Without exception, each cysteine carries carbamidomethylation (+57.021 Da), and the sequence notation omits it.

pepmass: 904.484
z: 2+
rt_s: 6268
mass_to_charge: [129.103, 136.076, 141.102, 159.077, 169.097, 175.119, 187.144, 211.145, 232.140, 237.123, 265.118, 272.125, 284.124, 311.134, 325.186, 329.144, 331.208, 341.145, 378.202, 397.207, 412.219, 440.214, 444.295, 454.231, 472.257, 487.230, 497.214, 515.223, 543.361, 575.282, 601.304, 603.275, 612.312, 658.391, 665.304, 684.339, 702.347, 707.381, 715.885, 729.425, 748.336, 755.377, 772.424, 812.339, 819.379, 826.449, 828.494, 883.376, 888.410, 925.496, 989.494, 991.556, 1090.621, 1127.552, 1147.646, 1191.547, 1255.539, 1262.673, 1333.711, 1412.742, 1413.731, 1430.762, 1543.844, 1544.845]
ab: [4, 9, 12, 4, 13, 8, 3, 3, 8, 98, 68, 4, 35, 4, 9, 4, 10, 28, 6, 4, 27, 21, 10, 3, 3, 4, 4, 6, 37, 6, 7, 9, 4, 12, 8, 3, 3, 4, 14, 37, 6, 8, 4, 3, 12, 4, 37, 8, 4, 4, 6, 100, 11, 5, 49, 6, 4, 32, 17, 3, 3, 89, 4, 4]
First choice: TYLPADGVYVADVIVGR (prob. 0.99)
Formula: C83H130N20O25; Calculated monoisotopic mass: 1806.9516 Da; Backbone bonds with an ion: 15 of 16; Protein: Riboflavin biosynthesis protein (IGS65_002560, A0AAX1K3T6); Location: 215-231; Species: Streptococcus mutans; Precursor neutral mass: 1806.953 Da; Order taken from the database: T1-Y2
Ions assigned: immonium Y (136.076), int PA-CO (141.102), int PA (169.097), y1 (175.119), int LP (211.145), y2 (232.140), a2 (237.123), b2 (265.118), int DGV (272.125), int PAD (284.124), y3 (331.208), int PADG (341.145), b3 (378.202), int LPAD (397.207), int PADGV (440.214), y4 (444.295), y5 (543.361), int PADGVY (603.275), y6 (658.391), y14++ (715.885), y7 (729.425), y15++ (772.424), y8 (828.494), y9 (991.556), y10 (1090.621), y11 (1147.646), y12 (1262.673), y13 (1333.711), y14-H2O (1412.742), y14-NH3 (1413.731), y14 (1430.762), y15 (1543.844), y15 isotope (1544.845)
Further peaks fit a co-eluting peptide: EAGAWPVQFGTITVSDGIAM(ox)GTQGM(ox)R/3 at m/z 904.76, with b4 (329.144), b5 (515.223), y6 (665.304), y7 (812.339), y8 (883.376), y12 (1255.539)

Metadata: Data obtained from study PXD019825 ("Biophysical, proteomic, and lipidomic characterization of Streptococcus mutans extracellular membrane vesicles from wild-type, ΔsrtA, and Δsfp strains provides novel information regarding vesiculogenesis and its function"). This sample is of Streptococcus mutans serotype C origin. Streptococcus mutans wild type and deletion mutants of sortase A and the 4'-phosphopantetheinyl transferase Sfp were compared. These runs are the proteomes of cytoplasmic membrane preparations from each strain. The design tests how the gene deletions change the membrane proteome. The sample: material: cytoplasmic membrane; medium: Terleckyj defined medium; genotype: wild type. Protease used: trypsin. The spectra were recorded on Q Exactive HF.